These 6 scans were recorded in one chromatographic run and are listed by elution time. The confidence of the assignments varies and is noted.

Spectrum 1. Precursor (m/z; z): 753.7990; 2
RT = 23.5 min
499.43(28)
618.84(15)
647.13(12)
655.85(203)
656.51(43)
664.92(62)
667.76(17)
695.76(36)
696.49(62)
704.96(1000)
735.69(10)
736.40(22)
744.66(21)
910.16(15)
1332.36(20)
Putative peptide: TAMGS(+79.97)NQAS(+79.97)PARR (probable, 90%)
Monoisotopic mass: 1505.5847 Da
Bond coverage: 2 of 12
Assignments: y(4) (499.43), b(12) (1332.36), b(9)-H3PO4 (910.16), prec-H3PO4²⁺ (704.96), prec-H2O²⁺ (744.66)

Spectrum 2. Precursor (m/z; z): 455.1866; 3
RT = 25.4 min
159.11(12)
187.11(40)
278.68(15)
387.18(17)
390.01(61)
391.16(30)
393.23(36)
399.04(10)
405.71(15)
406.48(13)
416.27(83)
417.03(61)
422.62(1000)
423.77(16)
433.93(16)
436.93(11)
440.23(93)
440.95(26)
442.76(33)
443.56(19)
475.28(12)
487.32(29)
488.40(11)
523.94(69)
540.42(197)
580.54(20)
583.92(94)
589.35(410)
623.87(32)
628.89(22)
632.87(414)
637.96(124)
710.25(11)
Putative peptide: VSMS(+79.97)PKS(+79.97)PQSR (probable, 95%)
Monoisotopic mass: 1362.5404 Da
Bond coverage: 5 of 10
Assignments: y(4) (487.32), y(7)²⁺ (440.23), y(8)²⁺ (523.94), y(9)²⁺ (589.35), y(9)³⁺ (393.23), y(10)²⁺ (632.87), b(2) (187.11), y(9)-H3PO4²⁺ (540.42), y(10)-H3PO4²⁺ (583.92), y(10)-H2O²⁺ (623.87), y(10)-H2O³⁺ (416.27), prec-H3PO4³⁺ (422.62), y(4) isotope (488.40)

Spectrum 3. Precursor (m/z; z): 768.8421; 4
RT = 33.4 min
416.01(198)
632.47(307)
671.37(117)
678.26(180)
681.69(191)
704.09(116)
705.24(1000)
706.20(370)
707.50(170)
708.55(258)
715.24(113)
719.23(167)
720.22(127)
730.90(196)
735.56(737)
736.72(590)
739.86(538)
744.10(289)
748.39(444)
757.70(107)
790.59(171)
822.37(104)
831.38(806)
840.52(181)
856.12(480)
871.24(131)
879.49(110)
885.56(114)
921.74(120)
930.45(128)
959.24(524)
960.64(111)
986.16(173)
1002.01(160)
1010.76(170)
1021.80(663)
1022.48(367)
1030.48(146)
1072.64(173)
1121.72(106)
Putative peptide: AGSPES(+79.97)PHTEGTGQEPVTAEAQPNISSEGK (possible, 40%) / AGS(+79.97)PESPHTEGTGQEPVTAEAQPNISSEGK (possible, 40%) / AGSPESPHT(+79.97)EGTGQEPVTAEAQPNISSEGK (unlikely, 5%)
Assignments (top candidate): y(8) (831.38), y(9) (959.24), y(10) (1030.48), b(17)²⁺ (871.24), b(20)²⁺ (1021.80), b(22)²⁺ (1121.72), b(22)-H3PO4²⁺ (1072.64), a(7) (678.26), y(18)²⁺ or b(18)²⁺ (921.74)

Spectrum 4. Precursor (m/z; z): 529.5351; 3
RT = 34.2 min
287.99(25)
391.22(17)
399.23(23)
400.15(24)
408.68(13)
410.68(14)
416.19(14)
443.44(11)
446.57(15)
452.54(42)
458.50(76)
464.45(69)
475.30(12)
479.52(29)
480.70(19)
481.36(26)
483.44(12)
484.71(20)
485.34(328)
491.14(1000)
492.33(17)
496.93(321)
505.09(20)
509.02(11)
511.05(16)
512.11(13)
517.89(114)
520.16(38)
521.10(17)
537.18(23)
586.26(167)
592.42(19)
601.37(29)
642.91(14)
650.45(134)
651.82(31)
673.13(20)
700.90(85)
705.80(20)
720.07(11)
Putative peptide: WTKPS(+79.97)SFS(+79.97)DSER (possible, 45%) / WTKPSS(+79.97)FS(+79.97)DSER (possible, 45%)
Assignments (top candidate): y(5) (673.13), y(9)²⁺ (586.26), y(10)²⁺ (650.45), y(11)²⁺ (700.90), y(9)-H3PO4²⁺ (537.18), y(10)-H3PO4²⁺ (601.37), y(11)-H3PO4²⁺ (651.82), b(3)-NH3 (399.23), a(4) (485.34), prec-H3PO4³⁺ (496.93)

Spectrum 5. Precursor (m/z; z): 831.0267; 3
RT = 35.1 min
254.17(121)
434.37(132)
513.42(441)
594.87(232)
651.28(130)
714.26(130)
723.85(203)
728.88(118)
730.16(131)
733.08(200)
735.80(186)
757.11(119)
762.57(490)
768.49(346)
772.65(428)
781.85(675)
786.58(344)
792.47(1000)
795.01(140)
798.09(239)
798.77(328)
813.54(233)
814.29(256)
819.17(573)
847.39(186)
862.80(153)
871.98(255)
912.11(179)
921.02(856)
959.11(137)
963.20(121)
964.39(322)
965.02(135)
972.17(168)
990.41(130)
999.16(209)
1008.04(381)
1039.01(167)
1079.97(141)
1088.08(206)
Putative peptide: TSQC(+57.02)SSPSLSTS(+79.97)PGS(+79.97)PTRPQIR (likely, 75%) / TSQC(+57.02)SSPSLST(+79.97)SPGS(+79.97)PTRPQIR (unlikely, 10%)
Assignments (top candidate): y(4) (513.42), y(7)²⁺ (434.37), y(10)²⁺ (594.87), y(12)²⁺ (728.88), y(13)²⁺ (772.65), y(16)²⁺ (921.02), y(17)²⁺ (964.39), y(18)²⁺ (1008.04), y(19)²⁺ (1088.08), y(20)³⁺ (768.49), b(6) (651.28), y(16)-H3PO4²⁺ (871.98), y(18)-H3PO4²⁺ (959.11), y(18)-H2O²⁺ (999.16), b(7)-H2O (730.16), b(17)-H3PO4²⁺ (862.80), b(17)²⁺ or y(16)-H2O²⁺ (912.11), prec-H3PO4³⁺ (798.77)

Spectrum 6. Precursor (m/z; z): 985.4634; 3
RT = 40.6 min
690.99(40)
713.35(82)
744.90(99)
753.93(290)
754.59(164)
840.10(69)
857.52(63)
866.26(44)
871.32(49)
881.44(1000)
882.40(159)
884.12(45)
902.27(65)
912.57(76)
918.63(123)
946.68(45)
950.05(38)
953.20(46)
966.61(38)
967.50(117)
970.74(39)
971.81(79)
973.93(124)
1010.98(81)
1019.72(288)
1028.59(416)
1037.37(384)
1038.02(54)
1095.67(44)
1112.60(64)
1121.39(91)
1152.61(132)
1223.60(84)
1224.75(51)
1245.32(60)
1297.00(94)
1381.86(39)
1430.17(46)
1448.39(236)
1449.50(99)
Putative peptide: NS(+79.97)PSPKPMGTAQGDPGEAGTLPAPEAAGIR (possible, 45%) / NSPS(+79.97)PKPMGTAQGDPGEAGTLPAPEAAGIR (possible, 40%)
Assignments (top candidate): y(7) (713.35), y(9) (881.44), y(11) (1095.67), y(12) (1152.61), y(13) (1223.60), y(16)²⁺ (753.93), y(18)²⁺ (840.10), y(26)²⁺ (1245.32), b(17)²⁺ (866.26), b(21)²⁺ (1037.37), y(16)-H2O²⁺ (744.90), b(8)-NH3 (902.27), b(20)-H2O²⁺ (971.81), b(21)-H2O²⁺ (1028.59), b(23)-H2O²⁺ (1112.60), b(23)²⁺ or b(24)-H3PO4²⁺ (1121.39), b(27)-NH3²⁺ or b(27)-H2O²⁺ (1297.00), y(9) isotope (882.40), y(13) isotope (1224.75)

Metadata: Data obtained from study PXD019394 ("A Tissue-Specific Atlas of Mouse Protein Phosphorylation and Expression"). Source organism: Mus musculus. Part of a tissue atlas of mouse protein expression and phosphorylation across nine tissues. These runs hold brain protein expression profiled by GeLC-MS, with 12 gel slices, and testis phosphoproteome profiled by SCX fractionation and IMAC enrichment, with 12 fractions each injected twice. Conditions of this sample: run type: fraction series; material: testis; extract: phosphopeptides, SCX-IMAC enrichment; fraction: 6. Proteins were proteolysed with trypsin. These are CID spectra acquired on LTQ Orbitrap. Low-resolution MS/MS; allow 0.5 m/z on fragment masses.